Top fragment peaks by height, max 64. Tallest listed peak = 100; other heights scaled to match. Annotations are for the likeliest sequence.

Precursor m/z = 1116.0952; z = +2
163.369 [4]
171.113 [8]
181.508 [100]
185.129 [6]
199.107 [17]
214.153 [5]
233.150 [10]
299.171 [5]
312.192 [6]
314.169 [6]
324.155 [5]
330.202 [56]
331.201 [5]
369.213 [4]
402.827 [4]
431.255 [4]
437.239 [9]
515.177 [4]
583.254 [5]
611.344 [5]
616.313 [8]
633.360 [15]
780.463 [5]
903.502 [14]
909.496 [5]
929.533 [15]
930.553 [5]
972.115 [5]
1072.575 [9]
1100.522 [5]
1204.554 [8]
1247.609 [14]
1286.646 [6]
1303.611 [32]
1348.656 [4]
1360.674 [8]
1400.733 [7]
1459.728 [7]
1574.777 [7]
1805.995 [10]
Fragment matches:
  171.113 b2
  233.150 y2
  299.171 b3
  312.192 y3-H2O
  314.169 internal-ALE
  330.202 y3
  369.213 internal-PSIA
  431.255 y4
  780.463 b8
  909.496 b9
  1072.575 b10
  1400.733 b13
Shortlist:
1) IGQPSIALEYINTAIESTPTL (0.90)
Molecular formula: C100H163N23O34; Calculated mass: 2230.1733 Da; Precursor error: +1.2 ppm; Source protein: N-alpha-acetyltransferase 15, NatA auxiliary subunit (NAA15, Q9BXJ9); Location: 387-407; Neutral mass: 2230.176 Da

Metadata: Sample organism: Homo sapiens. Protein digestion was performed with trypsin. Mass spectrometer used: Orbitrap Eclipse.